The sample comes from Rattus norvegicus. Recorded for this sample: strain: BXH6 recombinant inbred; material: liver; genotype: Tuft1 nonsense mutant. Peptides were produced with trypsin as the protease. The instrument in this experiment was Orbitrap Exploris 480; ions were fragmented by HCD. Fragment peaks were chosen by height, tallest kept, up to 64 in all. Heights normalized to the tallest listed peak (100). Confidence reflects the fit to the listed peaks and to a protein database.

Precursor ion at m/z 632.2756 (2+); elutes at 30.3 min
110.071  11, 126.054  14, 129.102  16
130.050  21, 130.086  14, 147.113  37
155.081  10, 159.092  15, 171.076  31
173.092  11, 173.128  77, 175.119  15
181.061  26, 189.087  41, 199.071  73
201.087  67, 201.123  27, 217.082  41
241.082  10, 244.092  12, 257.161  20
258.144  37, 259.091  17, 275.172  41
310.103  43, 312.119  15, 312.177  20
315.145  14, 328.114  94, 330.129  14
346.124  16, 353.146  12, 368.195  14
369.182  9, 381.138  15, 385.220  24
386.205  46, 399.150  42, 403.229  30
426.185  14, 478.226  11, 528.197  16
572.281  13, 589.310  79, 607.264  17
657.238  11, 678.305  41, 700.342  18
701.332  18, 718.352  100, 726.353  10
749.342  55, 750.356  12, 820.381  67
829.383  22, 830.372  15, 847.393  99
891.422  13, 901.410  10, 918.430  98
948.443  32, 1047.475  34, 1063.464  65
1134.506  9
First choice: ESEAEEWQQK
Confidence: fairly high, 90%
Backbone bonds with an ion: 9 of 9 | Organism: Rattus norvegicus | Measured neutral mass: 1262.537 Da | Order not fixed by the main ion series: none
Fragment annotation:
129.102: y1-H2O
130.086: y1-NH3
147.113: y1
159.092: W immonium
173.092: internal-EA-CO
189.087: a2
199.071: b2-H2O
201.087: internal-EA
217.082: b2
241.082: internal-EE-H2O
257.161: y2-H2O
258.144: y2-NH3
259.091: internal-EE
275.172: y2
312.119: internal-EAE-H2O
315.145: internal-WQ
328.114: b3-H2O
330.129: internal-EAE
346.124: b3
385.220: y3-H2O
386.205: y3-NH3
399.150: b4-H2O
403.229: y3
528.197: b5-H2O
572.281: y4-NH3
589.310: y4
657.238: b6-H2O
700.342: y5-H2O
701.332: y5-NH3
718.352: y5
829.383: y6-H2O
830.372: y6-NH3
847.393: y6
901.410: y7-NH3
918.430: y7
1047.475: y8
1134.506: y9
Looks chimeric with: SLDGAAAAESTDR [z=2] - y1 175.119, b2 201.123, y4 478.226, y5 607.264, y6 678.305, y7 749.342, y8 820.381, y9 891.422, y10 948.443, y11 1063.464